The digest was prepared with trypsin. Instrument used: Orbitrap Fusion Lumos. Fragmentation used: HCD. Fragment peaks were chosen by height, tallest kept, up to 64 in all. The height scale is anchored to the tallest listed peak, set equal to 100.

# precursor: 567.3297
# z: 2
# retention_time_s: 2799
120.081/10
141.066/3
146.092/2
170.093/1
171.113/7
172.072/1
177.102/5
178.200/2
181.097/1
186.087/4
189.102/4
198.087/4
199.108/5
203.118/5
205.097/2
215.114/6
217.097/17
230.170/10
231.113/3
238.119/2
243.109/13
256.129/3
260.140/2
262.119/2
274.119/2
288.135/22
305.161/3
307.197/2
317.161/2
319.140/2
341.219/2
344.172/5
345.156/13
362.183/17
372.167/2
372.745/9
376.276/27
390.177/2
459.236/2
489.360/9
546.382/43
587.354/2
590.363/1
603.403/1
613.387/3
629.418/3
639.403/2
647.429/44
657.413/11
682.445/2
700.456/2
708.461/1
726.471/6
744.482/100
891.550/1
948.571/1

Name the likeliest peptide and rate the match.
GGAGFPTGLK(tmt)
Match probability: 0.99

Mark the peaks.
y_1 376.276
y_2 489.360
y_3 546.382
y_4 647.429
y_5 744.482
y_5++ 372.745
y_6 891.550
y_7 948.571
b_3 186.087
b_4 243.109
b_5 390.177
y_4-H2O 629.418
y_5-H2O 726.471
b_5-H2O 372.167
a_4 215.114
a_5 362.183
internal GL 171.113
internal GF-CO 177.102
internal PT-H2O 181.097
internal PT 199.108
internal GF 205.097
internal PTG-H2O 238.119
internal PTG 256.129
immonium F 120.081
tag ion 230.170

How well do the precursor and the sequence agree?
The mass error is +0.4 ppm, as the calculated m/z is 567.3295.

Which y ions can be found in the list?
y1, y2, y3, y4, y5, y6 and y7.

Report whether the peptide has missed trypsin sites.
It has none.